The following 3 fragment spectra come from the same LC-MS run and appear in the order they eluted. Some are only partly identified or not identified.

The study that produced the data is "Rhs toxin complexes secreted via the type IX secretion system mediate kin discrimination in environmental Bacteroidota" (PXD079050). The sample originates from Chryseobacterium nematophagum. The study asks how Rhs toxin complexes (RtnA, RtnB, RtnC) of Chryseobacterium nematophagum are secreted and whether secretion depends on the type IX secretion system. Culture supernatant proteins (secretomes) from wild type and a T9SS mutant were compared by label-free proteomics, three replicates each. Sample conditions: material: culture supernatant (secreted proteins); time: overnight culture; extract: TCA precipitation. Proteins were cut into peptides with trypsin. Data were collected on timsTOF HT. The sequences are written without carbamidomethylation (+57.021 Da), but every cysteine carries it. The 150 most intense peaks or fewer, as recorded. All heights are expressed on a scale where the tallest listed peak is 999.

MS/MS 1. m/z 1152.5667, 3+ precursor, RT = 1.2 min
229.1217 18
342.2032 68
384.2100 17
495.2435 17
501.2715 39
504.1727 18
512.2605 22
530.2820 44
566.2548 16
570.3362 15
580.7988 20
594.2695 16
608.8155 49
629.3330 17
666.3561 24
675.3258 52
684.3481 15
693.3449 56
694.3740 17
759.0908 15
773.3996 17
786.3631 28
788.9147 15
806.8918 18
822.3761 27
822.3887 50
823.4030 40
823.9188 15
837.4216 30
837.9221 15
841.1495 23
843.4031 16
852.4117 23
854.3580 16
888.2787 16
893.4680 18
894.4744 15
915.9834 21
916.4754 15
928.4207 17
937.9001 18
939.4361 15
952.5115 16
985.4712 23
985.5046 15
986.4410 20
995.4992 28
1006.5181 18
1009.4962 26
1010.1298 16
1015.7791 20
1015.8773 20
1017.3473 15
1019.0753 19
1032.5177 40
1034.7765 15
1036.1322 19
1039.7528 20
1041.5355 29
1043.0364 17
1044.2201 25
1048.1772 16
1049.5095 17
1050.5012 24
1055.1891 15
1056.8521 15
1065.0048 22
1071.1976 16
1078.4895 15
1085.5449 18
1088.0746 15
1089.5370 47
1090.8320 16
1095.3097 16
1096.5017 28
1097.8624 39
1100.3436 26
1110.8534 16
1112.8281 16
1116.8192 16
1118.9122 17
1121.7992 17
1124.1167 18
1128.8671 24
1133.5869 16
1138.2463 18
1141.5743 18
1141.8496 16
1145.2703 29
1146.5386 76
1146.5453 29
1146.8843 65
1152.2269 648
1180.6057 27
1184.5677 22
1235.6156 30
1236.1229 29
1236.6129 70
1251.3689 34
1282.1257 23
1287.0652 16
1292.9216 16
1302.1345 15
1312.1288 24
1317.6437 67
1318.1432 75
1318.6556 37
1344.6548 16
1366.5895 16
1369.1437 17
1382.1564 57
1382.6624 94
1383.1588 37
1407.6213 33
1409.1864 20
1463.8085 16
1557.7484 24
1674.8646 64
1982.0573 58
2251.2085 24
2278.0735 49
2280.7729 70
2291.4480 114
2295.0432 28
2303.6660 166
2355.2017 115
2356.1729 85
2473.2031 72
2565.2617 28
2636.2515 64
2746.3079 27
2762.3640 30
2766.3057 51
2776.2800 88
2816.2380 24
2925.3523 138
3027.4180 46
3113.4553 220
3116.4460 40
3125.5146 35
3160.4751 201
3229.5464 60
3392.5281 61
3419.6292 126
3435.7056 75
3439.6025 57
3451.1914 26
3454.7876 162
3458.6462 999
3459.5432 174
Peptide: DLLSTYEYDGDNSPVIQGSALGALN(+0.98)GDEKWVK
Confidence: uncertain
Next best: DLLSTYEYDGDNSPVIQGSALGALNGDEKWVK with an M+1 precursor [outside chance]; DLLSTYEYDGDN(+0.98)SPVIQGSALGALNGDEKWVK [outside chance]
Fragment ions for the leading candidate: 580.7988 (y10++), 773.3996 (y15++), 837.4216 (y16++), 2356.1729 (y23+), 1317.6437 (y25++), 1382.1564 (y26++), 3027.4180 (y28+), 1557.7484 (y29++), 229.1217 (b2+), 342.2032 (b3+), 530.2820 (b5+), 693.3449 (b6+), 822.3887 (b7+), 1141.5743 (y22-NH3++), 2746.3079 (y26-NH3+), 675.3258 (b6-H2O+), 2278.0735 (b22-H2O+), 1146.5453 (prec-H2O+++), 837.9221 (y16++ iso1), 1146.8843 (prec-H2O+++ iso1), 1318.1432 (y25++ iso1), 1318.6556 (y25++ iso2), 1382.6624 (y26++ iso1), 1383.1588 (y26++ iso2)

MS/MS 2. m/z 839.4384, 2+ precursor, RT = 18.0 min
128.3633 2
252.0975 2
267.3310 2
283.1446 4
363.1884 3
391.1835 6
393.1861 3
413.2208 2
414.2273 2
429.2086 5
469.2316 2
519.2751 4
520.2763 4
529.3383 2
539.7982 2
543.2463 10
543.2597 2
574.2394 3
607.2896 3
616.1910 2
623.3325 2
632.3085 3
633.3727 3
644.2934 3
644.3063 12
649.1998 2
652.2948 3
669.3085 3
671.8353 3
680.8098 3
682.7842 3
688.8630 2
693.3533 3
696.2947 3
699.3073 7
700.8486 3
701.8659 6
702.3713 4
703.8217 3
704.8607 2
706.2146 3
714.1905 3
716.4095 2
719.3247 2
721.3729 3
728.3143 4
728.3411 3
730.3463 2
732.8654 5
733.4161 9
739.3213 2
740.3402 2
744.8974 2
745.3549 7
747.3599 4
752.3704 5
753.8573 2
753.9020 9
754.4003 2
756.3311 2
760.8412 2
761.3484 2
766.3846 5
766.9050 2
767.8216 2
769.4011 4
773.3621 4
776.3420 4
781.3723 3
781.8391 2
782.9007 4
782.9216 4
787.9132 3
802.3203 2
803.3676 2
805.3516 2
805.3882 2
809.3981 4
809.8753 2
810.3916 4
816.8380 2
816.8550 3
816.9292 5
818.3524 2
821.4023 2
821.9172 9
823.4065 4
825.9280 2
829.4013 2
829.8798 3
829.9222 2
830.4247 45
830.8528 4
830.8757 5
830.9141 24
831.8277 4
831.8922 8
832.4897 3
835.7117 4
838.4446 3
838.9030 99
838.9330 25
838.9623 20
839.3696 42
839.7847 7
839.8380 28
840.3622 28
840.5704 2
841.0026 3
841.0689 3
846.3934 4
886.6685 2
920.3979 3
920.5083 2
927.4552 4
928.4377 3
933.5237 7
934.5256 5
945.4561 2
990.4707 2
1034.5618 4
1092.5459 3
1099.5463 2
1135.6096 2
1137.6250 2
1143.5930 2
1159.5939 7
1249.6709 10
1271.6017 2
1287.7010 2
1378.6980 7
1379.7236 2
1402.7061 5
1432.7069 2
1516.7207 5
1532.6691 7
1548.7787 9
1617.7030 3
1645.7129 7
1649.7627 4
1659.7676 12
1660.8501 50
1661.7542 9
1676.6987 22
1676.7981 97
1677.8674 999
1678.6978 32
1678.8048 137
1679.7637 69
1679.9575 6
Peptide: NGKENTTTVTLKDQ(+0.98)K
Confidence: outside chance
Next best: NGKENTTTVTLKDQK with an M+1 precursor [outside chance]
Either deamidation, or the instrument picked a heavier isotope.
Fragment ions for the leading candidate: 391.1835 (y3+), 519.2751 (y4+), 733.4161 (y6+), 832.4897 (y7+), 933.5237 (y8+), 1034.5618 (y9+), 1135.6096 (y10+), 1249.6709 (y11+), 1378.6980 (y12+), 753.9020 (y13++), 429.2086 (b4+), 543.2463 (b5+), 644.3063 (b6+), 745.3549 (b7+), 846.3934 (b8+), 945.4561 (b9+), 1159.5939 (b11+), 1287.7010 (b12+), 1402.7061 (b13+), 701.8659 (b13++), 766.3846 (b14++), 744.8974 (y13-H2O++), 283.1446 (b3-NH3+), 728.3143 (b7-NH3+), 927.4552 (b9-H2O+), 928.4377 (b9-NH3+), 693.3533 (b13-NH3++), 830.4247 (prec-H2O++), 830.9141 (prec-NH3++), 1677.8674 (prec+), 702.3713 (b13++ iso1), 754.4003 (y13++ iso1), 934.5256 (y8+ iso1)

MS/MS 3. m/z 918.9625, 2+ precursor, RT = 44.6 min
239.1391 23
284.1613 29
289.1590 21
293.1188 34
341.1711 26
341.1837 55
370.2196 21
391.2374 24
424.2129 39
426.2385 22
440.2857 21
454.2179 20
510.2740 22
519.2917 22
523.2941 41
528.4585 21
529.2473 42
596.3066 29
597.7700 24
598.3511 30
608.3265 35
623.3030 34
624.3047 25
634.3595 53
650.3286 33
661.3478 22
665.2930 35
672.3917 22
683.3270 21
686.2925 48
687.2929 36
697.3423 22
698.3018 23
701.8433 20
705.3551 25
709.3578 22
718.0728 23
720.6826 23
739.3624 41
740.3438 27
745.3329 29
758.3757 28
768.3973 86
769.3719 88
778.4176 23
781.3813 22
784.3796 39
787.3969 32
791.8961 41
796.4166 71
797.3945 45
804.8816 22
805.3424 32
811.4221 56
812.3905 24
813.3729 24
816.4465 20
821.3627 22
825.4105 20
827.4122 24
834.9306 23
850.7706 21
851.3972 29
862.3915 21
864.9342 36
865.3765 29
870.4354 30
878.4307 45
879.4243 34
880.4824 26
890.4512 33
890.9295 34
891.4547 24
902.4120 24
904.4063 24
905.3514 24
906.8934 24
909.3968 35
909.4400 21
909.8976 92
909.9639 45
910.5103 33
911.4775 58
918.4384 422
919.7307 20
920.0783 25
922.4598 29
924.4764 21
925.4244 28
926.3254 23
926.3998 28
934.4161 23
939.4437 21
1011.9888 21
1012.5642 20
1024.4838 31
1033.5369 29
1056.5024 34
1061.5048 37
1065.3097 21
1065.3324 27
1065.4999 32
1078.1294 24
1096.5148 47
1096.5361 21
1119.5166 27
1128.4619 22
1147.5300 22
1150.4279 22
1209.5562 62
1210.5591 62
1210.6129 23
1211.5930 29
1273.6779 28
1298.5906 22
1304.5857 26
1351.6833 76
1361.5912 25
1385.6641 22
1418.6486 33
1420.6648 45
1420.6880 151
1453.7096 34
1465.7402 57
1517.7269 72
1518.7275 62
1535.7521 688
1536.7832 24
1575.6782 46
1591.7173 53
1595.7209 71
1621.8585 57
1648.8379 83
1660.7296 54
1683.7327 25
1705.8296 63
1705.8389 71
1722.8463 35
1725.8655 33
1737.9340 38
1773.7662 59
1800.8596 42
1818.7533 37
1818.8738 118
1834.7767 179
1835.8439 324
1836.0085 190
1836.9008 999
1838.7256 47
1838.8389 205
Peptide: STLPQVNAN(+0.98)NYSGVKFP
Confidence: uncertain
Next best: STLPQVN(+0.98)ANNYSGVKFP [outside chance]
Same sequence; the site is what is uncertain.
Fragment ions for the leading candidate: 391.2374 (y3+), 634.3595 (y6+), 911.4775 (y8+), 1211.5930 (y11+), 1535.7521 (y14+), 768.3973 (y14++), 1648.8379 (y15+), 811.4221 (b8+), 597.7700 (y11-NH3++), 1420.6880 (y13-H2O+), 1517.7269 (y14-H2O+), 284.1613 (b3-H2O+), 909.4400 (b9-NH3+), 909.9639 (prec-H2O++), 510.2740 (PQVNA internal), 1518.7275 (y14-H2O+ iso1)